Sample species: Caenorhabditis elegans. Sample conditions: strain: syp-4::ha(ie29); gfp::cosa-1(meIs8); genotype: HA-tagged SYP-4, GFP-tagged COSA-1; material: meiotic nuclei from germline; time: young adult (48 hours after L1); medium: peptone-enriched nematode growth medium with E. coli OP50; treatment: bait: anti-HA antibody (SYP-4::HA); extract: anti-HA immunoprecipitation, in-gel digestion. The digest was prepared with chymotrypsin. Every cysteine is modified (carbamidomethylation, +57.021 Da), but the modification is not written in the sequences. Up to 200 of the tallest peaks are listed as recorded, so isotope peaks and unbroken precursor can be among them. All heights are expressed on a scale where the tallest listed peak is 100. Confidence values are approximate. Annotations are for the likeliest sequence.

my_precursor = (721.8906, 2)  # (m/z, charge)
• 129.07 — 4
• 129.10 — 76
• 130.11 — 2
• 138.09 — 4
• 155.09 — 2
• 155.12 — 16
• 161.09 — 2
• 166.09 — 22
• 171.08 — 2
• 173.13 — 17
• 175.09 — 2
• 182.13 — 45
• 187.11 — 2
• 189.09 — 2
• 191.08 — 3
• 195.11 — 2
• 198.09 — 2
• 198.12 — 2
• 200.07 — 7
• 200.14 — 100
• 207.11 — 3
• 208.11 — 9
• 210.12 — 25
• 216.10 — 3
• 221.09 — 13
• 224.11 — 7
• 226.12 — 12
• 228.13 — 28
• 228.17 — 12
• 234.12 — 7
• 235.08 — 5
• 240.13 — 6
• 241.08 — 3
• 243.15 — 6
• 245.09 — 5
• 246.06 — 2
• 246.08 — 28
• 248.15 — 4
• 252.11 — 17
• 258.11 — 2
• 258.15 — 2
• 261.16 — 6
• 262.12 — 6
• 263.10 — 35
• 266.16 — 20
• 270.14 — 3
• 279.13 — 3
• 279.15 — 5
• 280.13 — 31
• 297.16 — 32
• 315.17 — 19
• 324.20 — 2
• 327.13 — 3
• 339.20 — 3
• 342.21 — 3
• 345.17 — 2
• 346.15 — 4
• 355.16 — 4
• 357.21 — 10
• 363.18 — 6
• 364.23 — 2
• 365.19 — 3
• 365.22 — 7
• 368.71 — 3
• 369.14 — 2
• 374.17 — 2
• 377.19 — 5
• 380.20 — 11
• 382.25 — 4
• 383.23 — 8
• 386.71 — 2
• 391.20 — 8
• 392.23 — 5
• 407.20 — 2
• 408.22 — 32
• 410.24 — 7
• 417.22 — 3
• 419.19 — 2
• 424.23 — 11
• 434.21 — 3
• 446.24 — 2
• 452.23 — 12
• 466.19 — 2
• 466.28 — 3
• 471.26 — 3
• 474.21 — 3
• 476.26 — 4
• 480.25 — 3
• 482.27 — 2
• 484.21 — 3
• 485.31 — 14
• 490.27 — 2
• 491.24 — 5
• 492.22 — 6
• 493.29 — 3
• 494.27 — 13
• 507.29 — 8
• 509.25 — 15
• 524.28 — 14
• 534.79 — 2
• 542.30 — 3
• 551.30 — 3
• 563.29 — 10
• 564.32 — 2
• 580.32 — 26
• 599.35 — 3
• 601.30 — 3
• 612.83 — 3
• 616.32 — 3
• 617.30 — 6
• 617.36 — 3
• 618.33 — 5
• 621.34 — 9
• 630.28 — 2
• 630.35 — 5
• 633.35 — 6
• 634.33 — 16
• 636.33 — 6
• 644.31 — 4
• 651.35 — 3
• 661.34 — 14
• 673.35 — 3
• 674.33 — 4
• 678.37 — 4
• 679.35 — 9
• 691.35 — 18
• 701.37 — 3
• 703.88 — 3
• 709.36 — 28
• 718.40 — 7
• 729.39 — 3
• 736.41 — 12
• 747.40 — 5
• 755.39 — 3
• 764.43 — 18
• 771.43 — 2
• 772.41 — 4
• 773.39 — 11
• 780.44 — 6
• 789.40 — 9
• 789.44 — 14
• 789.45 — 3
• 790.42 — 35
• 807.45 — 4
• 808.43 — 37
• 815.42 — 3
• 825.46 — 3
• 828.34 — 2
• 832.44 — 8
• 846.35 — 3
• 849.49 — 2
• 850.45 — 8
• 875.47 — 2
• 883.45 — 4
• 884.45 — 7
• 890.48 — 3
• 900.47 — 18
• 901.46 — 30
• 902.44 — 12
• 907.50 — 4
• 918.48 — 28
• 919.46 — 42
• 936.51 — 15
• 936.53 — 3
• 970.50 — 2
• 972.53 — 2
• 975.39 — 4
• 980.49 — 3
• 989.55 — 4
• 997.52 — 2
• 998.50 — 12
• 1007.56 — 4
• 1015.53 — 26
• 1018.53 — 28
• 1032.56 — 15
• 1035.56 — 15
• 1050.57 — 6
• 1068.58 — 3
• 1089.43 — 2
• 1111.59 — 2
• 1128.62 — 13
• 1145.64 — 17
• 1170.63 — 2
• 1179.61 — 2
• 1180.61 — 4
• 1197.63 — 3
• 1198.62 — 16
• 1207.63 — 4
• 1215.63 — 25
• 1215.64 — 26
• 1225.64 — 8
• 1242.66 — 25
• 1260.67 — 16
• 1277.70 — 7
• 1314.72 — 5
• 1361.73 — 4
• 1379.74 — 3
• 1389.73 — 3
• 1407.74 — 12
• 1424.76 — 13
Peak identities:
mz,ion
166.09,y1
280.13,y2
408.22,y3
507.29,y4
636.33,y5
764.43,y6
1015.53,y8
1128.62,y9
1215.64,y10
1314.72,y11
228.13,b2
315.17,b3
542.30,b5
679.35,b6
807.45,b7
1035.56,b9
1277.70,b11
262.12,y2-18
263.10,y2-17
391.20,y3-17
490.27,y4-17
747.40,y6-17
997.52,y8-18
998.50,y8-17
1111.59,y9-17
1197.63,y10-18
1198.62,y10-17
210.12,b2-18
297.16,b3-18
410.24,b4-18
524.28,b5-18
661.34,b6-18
789.44,b7-18
790.42,b7-17
918.48,b8-18
919.46,b8-17
1018.53,b9-17
1145.64,b10-18
1260.67,b11-17
630.35,b11-18^2
200.14,a2
651.35,a6
1007.56,a9
187.11,int VS
224.11,int NH-28
228.17,int VK
240.13,int KE-18
243.15,int KN
252.11,int NH
258.15,int KE
266.16,int HK
339.20,int KEV-18
342.21,int VKN
357.21,int KEV
365.19,int INH
380.20,int NHK
452.23,int SINH
471.26,int EVKN
485.31,int KEVK
493.29,int INHK
494.27,int HKEV
509.25,int NHKE
Rank 1: QVSINHKEVKNF, 0.99
Mods: none; Theoretical neutral mass: 1441.7678 Da; Mass error: -0.8 ppm; Intensity explained: 49%; Cleavages seen: 11 of 11; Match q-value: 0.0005; Observed mass: 1441.767 Da; Residues whose order the peaks leave open: none